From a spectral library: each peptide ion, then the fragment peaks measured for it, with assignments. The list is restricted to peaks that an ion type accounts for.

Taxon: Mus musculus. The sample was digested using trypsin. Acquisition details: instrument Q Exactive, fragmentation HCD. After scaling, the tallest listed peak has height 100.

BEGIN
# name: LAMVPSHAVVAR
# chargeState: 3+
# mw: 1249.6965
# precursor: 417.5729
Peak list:
836.473/100% y8
157.133/72% a2
515.330/59% y5
203.121/52% internal MV-CO
175.119/50% y1
185.128/46% b2
203.085/29% internal AM
652.389/26% y6
175.090/21% internal AM-CO
326.699/21% y6(2+)
739.421/21% y7
444.293/16% y4
345.224/12% y3
370.215/11% y7(2+)
197.128/9% internal VP
209.103/9% internal HA
169.133/9% internal VP-CO
185.091/8% internal PS
231.115/8% internal MV
492.260/7% internal PSHAV
591.323/7% internal PSHAVV
END
Estimated confidence: very strong, 99%

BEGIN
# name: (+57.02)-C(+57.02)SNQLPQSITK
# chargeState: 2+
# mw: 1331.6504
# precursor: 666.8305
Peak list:
673.387/100% y6
547.195/32% b4
1028.572/21% y9
660.281/17% b5
448.277/15% y4
190.064/13% a1
305.092/11% b2
786.470/11% y7
1115.609/10% y10
248.160/10% y2
914.526/9% y8
657.817/8% p-H2O(2+)
655.380/6% y6-H2O
419.136/6% b3
END
Estimated confidence: strong, 90%